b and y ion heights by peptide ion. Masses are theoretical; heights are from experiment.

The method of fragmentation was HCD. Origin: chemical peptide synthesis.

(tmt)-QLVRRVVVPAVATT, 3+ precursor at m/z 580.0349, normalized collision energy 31
mz[120.0655] = 18 (y1)
mz[221.1132] = 35 (y2)
mz[292.1503] = 3 (y3)
mz[441.7954] = 2 (b5^2)
mz[540.8638] = 2 (b7^2)
mz[590.3980] = 8 (b8^2)
mz[638.9244] = 2 (b9^2)
mz[674.4429] = 42 (b10^2)
mz[723.9772] = 70 (b11^2)
mz[759.4957] = 100 (b12^2)
mz[810.0195] = 20 (b13^2)

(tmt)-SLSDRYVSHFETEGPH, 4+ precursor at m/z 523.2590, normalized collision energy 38
mz[156.0768] = 100 (y1)
mz[253.1295] = 35 (y2)
mz[310.1510] = 38 (y3)
mz[317.2022] = 7 (b1)
mz[394.7268] = 18 (b5^2)
mz[425.5612] = 12 (b9^3)
mz[430.2863] = 7 (b2)
mz[439.1936] = 10 (y4)
mz[474.5840] = 5 (b10^3)
mz[476.2585] = 9 (b6^2)
mz[477.2092] = 2 (y8^2)
mz[517.3184] = 3 (b3)
mz[517.5982] = 16 (b11^3)
mz[525.7927] = 18 (b7^2)
mz[540.2413] = 29 (y5)
mz[551.2808] = 9 (b12^3)
mz[569.3087] = 97 (b8^2)
mz[594.2950] = 3 (b13^3)
mz[613.3021] = 6 (b14^3)
mz[632.3453] = 14 (b4)
mz[637.8382] = 84 (b9^2)
mz[669.2839] = 17 (y6)
mz[711.3724] = 8 (b10^2)
mz[775.8937] = 7 (b11^2)
mz[816.3522] = 10 (y7)
mz[890.9388] = 2 (b13^2)
mz[919.4495] = 3 (b14^2)
mz[1137.6101] = 3 (b8)

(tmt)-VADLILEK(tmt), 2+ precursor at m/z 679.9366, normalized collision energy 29
mz[329.2386] = 38 (b1)
mz[376.2757] = 40 (y1)
mz[400.2757] = 17 (b2)
mz[505.3183] = 21 (y2)
mz[515.3027] = 100 (b3)
mz[618.4024] = 41 (y3)
mz[628.3867] = 29 (b4)
mz[731.4865] = 27 (y4)
mz[741.4708] = 42 (b5)
mz[844.5705] = 84 (y5)
mz[854.5549] = 20 (b6)
mz[959.5975] = 20 (y6)
mz[983.5975] = 33 (b7)
mz[1030.6345] = 47 (y7)

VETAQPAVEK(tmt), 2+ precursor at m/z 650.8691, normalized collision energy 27
mz[229.1183] = 9 (b2)
mz[330.1660] = 9 (b3)
mz[376.2757] = 10 (y1)
mz[386.7419] = 11 (y5^2)
mz[401.2031] = 6 (b4)
mz[450.7712] = 5 (y6^2)
mz[505.3183] = 16 (y2)
mz[529.2617] = 21 (b5)
mz[536.8137] = 2 (y8^2)
mz[604.3867] = 4 (y3)
mz[675.4238] = 6 (y4)
mz[772.4766] = 100 (y5)
mz[900.5352] = 4 (y6)

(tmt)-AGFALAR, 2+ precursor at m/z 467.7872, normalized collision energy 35
mz[175.1190] = 100 (y1)
mz[246.1561] = 6 (y2)
mz[289.1765] = 1 (y5^2)
mz[301.2073] = 13 (b1)
mz[358.2288] = 8 (b2)
mz[359.2401] = 4 (y3)
mz[430.2773] = 4 (y4)
mz[505.2972] = 27 (b3)
mz[576.3343] = 76 (b4)
mz[577.3456] = 25 (y5)
mz[634.3671] = 15 (y6)
mz[689.4184] = 48 (b5)
mz[760.4555] = 19 (b6)

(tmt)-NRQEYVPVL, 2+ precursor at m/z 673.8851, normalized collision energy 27
mz[132.1019] = 2 (y1)
mz[231.1703] = 5 (y2)
mz[328.2231] = 80 (y3)
mz[344.2131] = 1 (b1)
mz[379.2113] = 9 (b4^2)
mz[427.2915] = 4 (y4)
mz[460.7430] = 15 (b5^2)
mz[500.3142] = 1 (b2)
mz[502.2822] = 1 (y8^2)
mz[510.2772] = 75 (b6^2)
mz[558.8036] = 45 (b7^2)
mz[608.3378] = 100 (b8^2)
mz[757.4154] = 4 (b4)
mz[920.4788] = 6 (b5)
mz[1019.5472] = 48 (b6)
mz[1215.6683] = 1 (b8)

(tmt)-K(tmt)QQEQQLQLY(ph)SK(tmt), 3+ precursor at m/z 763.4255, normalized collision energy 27
mz[294.2177] = 4 (b1^2)
mz[358.2470] = 4 (b2^2)
mz[376.2757] = 10 (y1)
mz[410.2144] = 6 (y4^2)
mz[422.2763] = 7 (b3^2)
mz[463.3078] = 21 (y2)
mz[474.2437] = 15 (y5^2)
mz[486.7976] = 22 (b4^2)
mz[530.7857] = 6 (y6^2)
mz[550.8268] = 21 (b5^2)
mz[587.4281] = 2 (b1)
mz[594.8150] = 4 (y7^2)
mz[614.8561] = 61 (b6^2)
mz[671.3982] = 97 (b7^2)
mz[706.3374] = 32 (y3)
mz[715.4867] = 2 (b2)
mz[723.3656] = 2 (y9^2)
mz[735.4275] = 100 (b8^2)
mz[791.9695] = 46 (b9^2)
mz[819.4215] = 35 (y4)
mz[913.4843] = 12 (b10^2)
mz[947.4800] = 4 (y5)
mz[957.0004] = 3 (b11^2)
mz[972.5878] = 2 (b4)
mz[1060.5641] = 9 (y6)
mz[1100.6465] = 4 (b5)
mz[1228.7050] = 3 (b6)
mz[1341.7891] = 4 (b7)

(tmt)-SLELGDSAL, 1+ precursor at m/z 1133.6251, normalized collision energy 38
mz[317.2022] = 53 (b1)
mz[430.2863] = 36 (b2)
mz[559.3289] = 100 (b3)
mz[672.4130] = 18 (b4)
mz[729.4344] = 11 (b5)
mz[844.4614] = 42 (b6)
mz[931.4934] = 12 (b7)
mz[1002.5305] = 4 (b8)

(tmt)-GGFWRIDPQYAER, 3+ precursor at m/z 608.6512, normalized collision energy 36
mz[175.1190] = 27 (y1)
mz[344.2131] = 1 (b2)
mz[375.1987] = 1 (y3)
mz[382.1903] = 3 (y6^2)
mz[417.2346] = 10 (b5^2)
mz[473.7767] = 2 (b6^2)
mz[491.2816] = 13 (b3)
mz[531.2901] = 100 (b7^2)
mz[538.2620] = 3 (y4)
mz[643.8458] = 9 (b9^2)
mz[666.3206] = 2 (y5)
mz[677.3608] = 4 (b4)
mz[725.3774] = 6 (b10^2)
mz[760.8960] = 5 (b11^2)
mz[763.3734] = 75 (y6)
mz[825.4173] = 10 (b12^2)
mz[878.4003] = 3 (y7)
mz[991.4843] = 2 (y8)

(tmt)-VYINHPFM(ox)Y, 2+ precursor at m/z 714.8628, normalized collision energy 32
mz[182.0812] = 2 (y1)
mz[329.1166] = 19 (y2)
mz[329.2386] = 10 (b1)
mz[428.7476] = 32 (b5^2)
mz[476.1850] = 7 (y3)
mz[477.2740] = 7 (b6^2)
mz[492.3019] = 14 (b2)
mz[550.8082] = 26 (b7^2)
mz[573.2377] = 30 (y4)
mz[605.3860] = 20 (b3)
mz[624.3259] = 8 (b8^2)
mz[710.2966] = 2 (y5)
mz[719.4290] = 100 (b4)
mz[856.4879] = 76 (b5)